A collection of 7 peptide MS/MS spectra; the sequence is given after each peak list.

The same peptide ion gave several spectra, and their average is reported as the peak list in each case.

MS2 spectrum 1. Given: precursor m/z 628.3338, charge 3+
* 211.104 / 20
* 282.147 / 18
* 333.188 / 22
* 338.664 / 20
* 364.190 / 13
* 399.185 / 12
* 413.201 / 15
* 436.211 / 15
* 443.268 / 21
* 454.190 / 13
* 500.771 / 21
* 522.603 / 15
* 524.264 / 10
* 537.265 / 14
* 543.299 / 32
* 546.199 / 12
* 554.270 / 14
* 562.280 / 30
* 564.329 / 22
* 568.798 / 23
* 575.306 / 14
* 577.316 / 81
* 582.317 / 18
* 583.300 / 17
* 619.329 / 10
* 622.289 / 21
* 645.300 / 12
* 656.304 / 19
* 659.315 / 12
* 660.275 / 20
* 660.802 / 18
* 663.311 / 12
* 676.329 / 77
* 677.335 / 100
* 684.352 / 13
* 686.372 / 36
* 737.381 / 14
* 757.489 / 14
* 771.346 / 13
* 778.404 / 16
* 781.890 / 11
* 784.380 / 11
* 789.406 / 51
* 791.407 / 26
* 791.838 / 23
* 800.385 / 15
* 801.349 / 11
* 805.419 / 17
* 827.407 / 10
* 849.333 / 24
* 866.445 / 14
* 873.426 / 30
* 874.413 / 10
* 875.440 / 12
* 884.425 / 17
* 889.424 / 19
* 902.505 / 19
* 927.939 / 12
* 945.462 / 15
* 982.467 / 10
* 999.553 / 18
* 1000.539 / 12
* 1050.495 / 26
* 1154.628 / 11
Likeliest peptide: EVAIESTPGPLLNTQSAR, probability 0.90
Calculated monoisotopic mass: 1881.9796 Da
Residues whose order the peaks leave open: E1-T7, T14-Q15, S16-R18
Identified fragments:
| m/z | ion |
|---|---|
| 577.316 | y11 2+ |
| 676.329 | y6 |
| 789.406 | y7 |
| 562.280 | y5 |
| 568.798 | y11-NH3 2+ |
| 333.188 | y3 |
| 338.664 | y6 2+ |
| 211.104 | b2-H2O |
| 902.505 | y8 |
| 999.553 | y9 |
| 282.147 | b3-H2O |
| 884.425 | b9 |
| 866.445 | b9-H2O |
| 1000.539 | y9 isotope |
| 659.315 | y6-NH3 |
| 524.264 | b5-H2O |
| 827.407 | b8 |
| 619.329 | y12-NH3 2+ |

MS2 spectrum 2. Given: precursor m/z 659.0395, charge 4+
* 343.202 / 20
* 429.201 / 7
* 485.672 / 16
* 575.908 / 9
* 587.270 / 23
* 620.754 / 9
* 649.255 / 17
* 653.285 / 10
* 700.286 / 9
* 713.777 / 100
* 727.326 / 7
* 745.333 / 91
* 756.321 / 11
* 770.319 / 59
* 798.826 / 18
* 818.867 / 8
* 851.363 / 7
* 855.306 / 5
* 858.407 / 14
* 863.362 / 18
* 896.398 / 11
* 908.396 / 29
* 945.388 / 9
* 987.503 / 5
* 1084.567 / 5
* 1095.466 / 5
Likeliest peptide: GEYHAC(cam)HDVVEELWYSAEDPAR, probability 0.90
Calculated monoisotopic mass: 2632.1289 Da
Residues whose order the peaks leave open: G1-H7, V9-E11, S16-A17, E18-D19, P20-R22
Identified fragments:
| m/z | ion |
|---|---|
| 713.777 | b12 2+ |
| 745.333 | y7 |
| 770.319 | b13 2+ |
| 908.396 | y8 |
| 587.270 | y5 |
| 343.202 | y3 |
| 863.362 | b14 2+ |
| 649.255 | b11 2+ |
| 485.672 | b8 2+ |
| 575.908 | b14 3+ |
| 429.201 | ELW internal |
| 727.326 | y7-H2O |
| 855.306 | b7 |

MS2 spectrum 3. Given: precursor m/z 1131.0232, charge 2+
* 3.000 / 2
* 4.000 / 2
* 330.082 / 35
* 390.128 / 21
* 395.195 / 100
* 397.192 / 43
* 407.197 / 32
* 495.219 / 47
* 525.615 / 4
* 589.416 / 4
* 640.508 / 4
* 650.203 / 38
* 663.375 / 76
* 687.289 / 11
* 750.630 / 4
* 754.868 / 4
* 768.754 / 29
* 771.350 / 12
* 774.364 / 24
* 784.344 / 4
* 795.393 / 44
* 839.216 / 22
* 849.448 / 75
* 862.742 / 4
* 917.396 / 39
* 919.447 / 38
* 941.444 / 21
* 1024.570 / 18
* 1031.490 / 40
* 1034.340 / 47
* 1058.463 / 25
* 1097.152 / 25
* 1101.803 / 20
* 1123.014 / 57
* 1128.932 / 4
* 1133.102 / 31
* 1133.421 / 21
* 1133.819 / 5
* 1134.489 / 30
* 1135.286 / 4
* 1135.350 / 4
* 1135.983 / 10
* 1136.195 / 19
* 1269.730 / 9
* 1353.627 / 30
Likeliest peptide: GIHSEYTELVSHLDEGSMEK, probability 0.90
Calculated monoisotopic mass: 2260.0318 Da
Residues whose order the peaks leave open: G1-S4, E5-Y6, T7-E8, L9-H12, L13-S17, M18-K20
Identified fragments:
| m/z | ion |
|---|---|
| 395.195 | b4 |
| 917.396 | b8 |
| 407.197 | y3 |
| 1353.627 | b12 |
| 687.289 | b6 |

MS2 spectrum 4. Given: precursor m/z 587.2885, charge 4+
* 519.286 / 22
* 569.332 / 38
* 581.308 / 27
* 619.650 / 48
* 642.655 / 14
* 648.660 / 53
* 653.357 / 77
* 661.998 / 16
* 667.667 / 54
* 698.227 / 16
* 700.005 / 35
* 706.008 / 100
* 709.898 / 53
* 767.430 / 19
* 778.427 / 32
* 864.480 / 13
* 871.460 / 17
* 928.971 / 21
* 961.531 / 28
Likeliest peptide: ETN(deam)GSN(deam)GEHISTRPPPTPSPLR, probability 0.99
Calculated monoisotopic mass: 2345.1248 Da
Residues whose order the peaks leave open: E1-T2, G7-E8, S11-R13, P16-T17, P18-R22
Identified fragments:
| m/z | ion |
|---|---|
| 706.008 | y20 3+ |
| 653.357 | y12 2+ |
| 667.667 | y19 3+ |
| 709.898 | y13 2+ |
| 648.660 | y18 3+ |
| 619.650 | y17 3+ |
| 569.332 | y5 |
| 778.427 | y14 2+ |
| 961.531 | y9 |
| 581.308 | y16 3+ |
| 519.286 | y14 3+ |
| 928.971 | y17 2+ |
| 767.430 | y7 |
| 871.460 | y16 2+ |
| 864.480 | y8 |

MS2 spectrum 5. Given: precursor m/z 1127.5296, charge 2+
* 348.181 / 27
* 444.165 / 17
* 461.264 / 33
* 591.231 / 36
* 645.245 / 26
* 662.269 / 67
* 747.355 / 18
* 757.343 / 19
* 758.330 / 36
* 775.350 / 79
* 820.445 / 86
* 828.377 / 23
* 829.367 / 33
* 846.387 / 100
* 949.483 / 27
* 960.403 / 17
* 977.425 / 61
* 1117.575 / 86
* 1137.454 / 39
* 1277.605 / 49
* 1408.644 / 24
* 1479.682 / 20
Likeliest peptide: ENAEFALAMC(cam)PAEPYVLSGGK, probability 0.99
Calculated monoisotopic mass: 2253.0446 Da
Residues whose order the peaks leave open: E1-E4, P11-A12, P14-V16, S18-K21
Identified fragments:
| m/z | ion |
|---|---|
| 846.387 | b8 |
| 1117.575 | y11 |
| 820.445 | y8 |
| 775.350 | b7 |
| 662.269 | b6 |
| 977.425 | b9 |
| 1277.605 | y12 |
| 1137.454 | b10 |
| 758.330 | b7-NH3 |
| 591.231 | b5 |
| 829.367 | b8-NH3 |
| 461.264 | y5 |
| 348.181 | y4 |
| 949.483 | y9 |
| 645.245 | b6-NH3 |
| 1408.644 | y13 |
| 828.377 | b8-H2O |
| 1479.682 | y14 |
| 757.343 | b7-H2O |
| 747.355 | a7 |
| 960.403 | b9-NH3 |
| 444.165 | b4 |

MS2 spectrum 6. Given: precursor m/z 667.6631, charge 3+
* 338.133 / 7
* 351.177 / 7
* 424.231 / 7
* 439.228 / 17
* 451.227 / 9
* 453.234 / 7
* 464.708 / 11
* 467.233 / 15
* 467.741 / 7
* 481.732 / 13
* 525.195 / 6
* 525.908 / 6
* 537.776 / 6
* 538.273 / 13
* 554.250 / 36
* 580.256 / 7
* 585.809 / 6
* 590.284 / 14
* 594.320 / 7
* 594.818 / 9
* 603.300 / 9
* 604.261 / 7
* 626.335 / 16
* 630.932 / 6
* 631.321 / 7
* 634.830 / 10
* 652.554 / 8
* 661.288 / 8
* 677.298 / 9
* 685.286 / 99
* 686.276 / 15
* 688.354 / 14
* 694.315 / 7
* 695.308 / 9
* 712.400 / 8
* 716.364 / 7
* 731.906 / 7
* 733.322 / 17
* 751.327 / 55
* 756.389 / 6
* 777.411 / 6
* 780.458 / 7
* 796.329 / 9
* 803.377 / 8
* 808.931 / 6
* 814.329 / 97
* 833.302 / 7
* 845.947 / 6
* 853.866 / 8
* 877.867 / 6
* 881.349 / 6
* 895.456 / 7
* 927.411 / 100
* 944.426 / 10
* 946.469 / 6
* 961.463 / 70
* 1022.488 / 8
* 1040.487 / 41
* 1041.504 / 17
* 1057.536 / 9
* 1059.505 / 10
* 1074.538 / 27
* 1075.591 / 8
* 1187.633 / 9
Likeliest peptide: EHALENGPIILEMDTYR, probability 0.99
Calculated monoisotopic mass: 1999.9673 Da
Residues whose order the peaks leave open: E1-A3, P8-I9, T15-R17
Identified fragments:
| m/z | ion |
|---|---|
| 927.411 | y7 |
| 685.286 | y5 |
| 814.329 | y6 |
| 961.463 | b9 |
| 751.327 | b7 |
| 1040.487 | y8 |
| 554.250 | y4 |
| 1074.538 | b10 |
| 733.322 | b7-H2O |
| 1041.504 | y8 isotope |
| 439.228 | y3 |
| 944.426 | b9-NH3 |
| 451.227 | b4 |
| 1057.536 | b10-NH3 |
| 1187.633 | b11 |
| 594.818 | b11 2+ isotope |
| 796.329 | y6-H2O |
| 677.298 | b6-NH3 |
| 1022.488 | y8-H2O |
| 580.256 | b5 |
| 694.315 | b6 |
| 594.320 | b11 2+ |
| 338.133 | b3 |
| 585.809 | b11-NH3 2+ |
| 537.776 | b10 2+ |

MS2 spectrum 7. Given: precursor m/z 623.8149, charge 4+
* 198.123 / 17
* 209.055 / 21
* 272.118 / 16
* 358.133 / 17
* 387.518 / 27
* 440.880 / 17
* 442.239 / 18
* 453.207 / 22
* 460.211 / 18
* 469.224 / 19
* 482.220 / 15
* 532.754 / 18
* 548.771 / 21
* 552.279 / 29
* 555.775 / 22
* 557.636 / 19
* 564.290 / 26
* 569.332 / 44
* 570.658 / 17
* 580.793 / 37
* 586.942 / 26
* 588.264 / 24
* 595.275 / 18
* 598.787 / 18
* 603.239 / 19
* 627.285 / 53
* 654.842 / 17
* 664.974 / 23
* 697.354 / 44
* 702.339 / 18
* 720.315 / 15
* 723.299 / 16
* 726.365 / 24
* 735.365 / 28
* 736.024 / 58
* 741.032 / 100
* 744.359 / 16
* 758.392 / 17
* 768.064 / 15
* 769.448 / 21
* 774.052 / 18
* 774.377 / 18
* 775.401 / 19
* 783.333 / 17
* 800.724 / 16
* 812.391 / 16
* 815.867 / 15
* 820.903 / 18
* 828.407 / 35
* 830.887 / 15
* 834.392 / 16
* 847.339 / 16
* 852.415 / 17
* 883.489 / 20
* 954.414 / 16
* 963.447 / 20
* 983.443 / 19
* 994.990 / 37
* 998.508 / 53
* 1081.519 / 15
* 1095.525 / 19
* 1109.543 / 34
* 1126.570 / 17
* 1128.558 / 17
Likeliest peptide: GDVN(deam)SIHIGSGTNIQDNSLVHVSK, probability 0.85
Calculated monoisotopic mass: 2491.2303 Da
Residues whose order the peaks leave open: N4-I8, G9-N13, S18-L19, V20-K24
Identified fragments:
| m/z | ion |
|---|---|
| 741.032 | y21 3+ |
| 998.508 | y9 |
| 627.285 | b13 2+ |
| 569.332 | y5 |
| 580.793 | y22 4+ |
| 828.407 | y16 2+ |
| 1109.543 | y10-NH3 |
| 453.207 | N(deam)SIH internal |
| 769.448 | y7 |
| 883.489 | y8 |
| 963.447 | b10-H2O |
| 774.377 | y22 3+ isotope |
| 442.239 | y8 2+ |
| 774.052 | y22 3+ |
| 1126.570 | y10 |
| 358.133 | QDN internal |
| 272.118 | b3 |
| 812.391 | y23 3+ |
| 482.220 | b10-H2O 2+ |

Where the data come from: The sample derives from Zea mays. Peptides were fragmented with CID.